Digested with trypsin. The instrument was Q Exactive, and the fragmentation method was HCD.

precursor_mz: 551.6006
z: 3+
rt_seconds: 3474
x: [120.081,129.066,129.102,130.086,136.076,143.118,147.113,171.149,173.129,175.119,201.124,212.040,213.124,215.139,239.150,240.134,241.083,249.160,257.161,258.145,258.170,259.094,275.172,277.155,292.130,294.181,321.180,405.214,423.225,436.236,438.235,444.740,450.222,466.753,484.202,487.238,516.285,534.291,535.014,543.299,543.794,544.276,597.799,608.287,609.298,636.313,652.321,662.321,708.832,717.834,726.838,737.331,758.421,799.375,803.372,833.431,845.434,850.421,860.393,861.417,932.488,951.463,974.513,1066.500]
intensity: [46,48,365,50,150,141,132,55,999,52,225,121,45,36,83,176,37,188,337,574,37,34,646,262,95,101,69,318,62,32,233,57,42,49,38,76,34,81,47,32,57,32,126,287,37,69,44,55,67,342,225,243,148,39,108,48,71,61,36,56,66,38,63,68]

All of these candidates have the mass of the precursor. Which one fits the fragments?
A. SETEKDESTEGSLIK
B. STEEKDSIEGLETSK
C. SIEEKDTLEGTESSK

Option C, SIEEKDTLEGTESSK. b and y ions matched: 1 for A, 1 for B and 13 for C.

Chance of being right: 99%
Marked peaks: y_1 at 147.113, y_3 at 321.180, y_4 at 450.222, y_6 at 608.287, y_7 at 737.331, y_8 at 850.421, y_9 at 951.463, y_10 at 1066.500, y_11(2+) at 597.799, y_12(2+) at 662.321, y_13(2+) at 726.838, b_2 at 201.124, b_7 at 803.372, y_1-H2O at 129.102, y_1-NH3 at 130.086, y_13-H2O(2+) at 717.834, a_2 at 173.129